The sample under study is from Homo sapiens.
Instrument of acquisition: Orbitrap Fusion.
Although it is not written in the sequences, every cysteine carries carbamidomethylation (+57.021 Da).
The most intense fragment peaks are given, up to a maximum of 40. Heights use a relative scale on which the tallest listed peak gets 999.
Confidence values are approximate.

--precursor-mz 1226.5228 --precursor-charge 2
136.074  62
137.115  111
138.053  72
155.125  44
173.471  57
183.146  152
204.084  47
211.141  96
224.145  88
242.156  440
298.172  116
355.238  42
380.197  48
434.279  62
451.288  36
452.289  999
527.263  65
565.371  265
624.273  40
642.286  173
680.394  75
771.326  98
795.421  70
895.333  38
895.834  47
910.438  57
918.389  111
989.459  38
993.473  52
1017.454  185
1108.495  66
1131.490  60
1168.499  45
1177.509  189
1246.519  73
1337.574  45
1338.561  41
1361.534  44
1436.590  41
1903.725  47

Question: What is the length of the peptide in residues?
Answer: Number of residues: 21.

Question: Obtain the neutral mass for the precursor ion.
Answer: The value is 2451.031 Da, the product of (m/z − 1.00728) and 2.

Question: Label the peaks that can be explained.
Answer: y1-H2O at 137.115; y1 at 155.125; internal LP-CO at 183.146; internal LP at 211.141; y2-H2O at 224.145; y2 at 242.156; internal PIS at 298.172; y3 at 355.238; b4 at 380.197; y4-H2O at 434.279; y4 at 452.289; b5 at 527.263; y5 at 565.371; b6-H2O at 624.273; b6 at 642.286; y6 at 680.394; b7 at 771.326; y7 at 795.421; b16-H3PO4^2 at 895.333; b16-H3PO4^2 iso1 at 895.834; y8 at 910.438; b8 at 918.389; a9 at 989.459; y9-H3PO4 at 993.473; b9 at 1017.454; y10-H3PO4 at 1108.495; b10 at 1131.490; parent-H3PO4^2 at 1177.509; b11 at 1246.519; y12-H3PO4 at 1337.574; y12-H3PO4 iso1 at 1338.561; b12 at 1361.534

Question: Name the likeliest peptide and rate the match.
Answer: K[Label:13C(6)15N(2)]GGEFDEFVNDDT[Phospho]DDDLPISK[Label:13C(6)15N(2)] 99%